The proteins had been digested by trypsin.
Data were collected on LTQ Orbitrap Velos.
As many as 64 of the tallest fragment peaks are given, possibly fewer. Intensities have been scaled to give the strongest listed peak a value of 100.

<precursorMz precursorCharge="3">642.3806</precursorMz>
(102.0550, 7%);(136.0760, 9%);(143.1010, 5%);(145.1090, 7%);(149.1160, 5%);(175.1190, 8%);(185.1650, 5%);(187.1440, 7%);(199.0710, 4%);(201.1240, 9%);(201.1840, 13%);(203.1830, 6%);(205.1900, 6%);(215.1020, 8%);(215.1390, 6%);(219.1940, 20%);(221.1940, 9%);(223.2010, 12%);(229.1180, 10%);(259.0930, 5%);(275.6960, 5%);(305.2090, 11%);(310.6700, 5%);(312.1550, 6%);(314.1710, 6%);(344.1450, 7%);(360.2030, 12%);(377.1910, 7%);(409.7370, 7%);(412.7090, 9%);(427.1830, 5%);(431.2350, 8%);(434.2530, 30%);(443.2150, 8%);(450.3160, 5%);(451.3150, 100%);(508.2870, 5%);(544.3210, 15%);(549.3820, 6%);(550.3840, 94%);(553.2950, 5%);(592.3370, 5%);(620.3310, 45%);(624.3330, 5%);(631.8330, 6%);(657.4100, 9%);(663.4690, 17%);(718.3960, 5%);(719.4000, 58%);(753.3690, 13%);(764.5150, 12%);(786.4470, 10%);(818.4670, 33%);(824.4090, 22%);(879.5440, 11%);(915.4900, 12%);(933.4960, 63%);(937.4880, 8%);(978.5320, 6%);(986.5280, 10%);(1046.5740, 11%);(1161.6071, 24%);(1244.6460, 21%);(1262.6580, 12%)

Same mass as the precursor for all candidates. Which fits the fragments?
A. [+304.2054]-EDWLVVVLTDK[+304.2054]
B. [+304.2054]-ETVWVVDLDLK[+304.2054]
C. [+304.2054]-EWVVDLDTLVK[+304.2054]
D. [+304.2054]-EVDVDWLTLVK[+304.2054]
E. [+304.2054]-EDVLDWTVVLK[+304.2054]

Best fit: C
Count of matched b and y ions: 4 for A, 2 for B, 14 for C, 8 for D and 4 for E.

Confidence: 0.99
Peak labels: 451.3150: y1; 550.3840: y2; 275.6960: y2++; 663.4690: y3; 764.5150: y4; 879.5440: y5; 434.2530: b1; 620.3310: b2; 719.4000: b3; 818.4670: b4; 933.4960: b5; 1046.5740: b6; 1161.6071: b7; 1262.6580: b8; 915.4900: b5-H2O; 1244.6460: b8-H2O; 592.3370: a2; 187.1440: internal TL-CO; 201.1240: internal DL-CO; 215.1020: internal VD; 215.1390: internal TL; 229.1180: internal DL; 314.1710: internal VVD; 344.1450: internal DLD; 443.2150: internal VDLD; 102.0550: imm. E; 305.2090: intact tag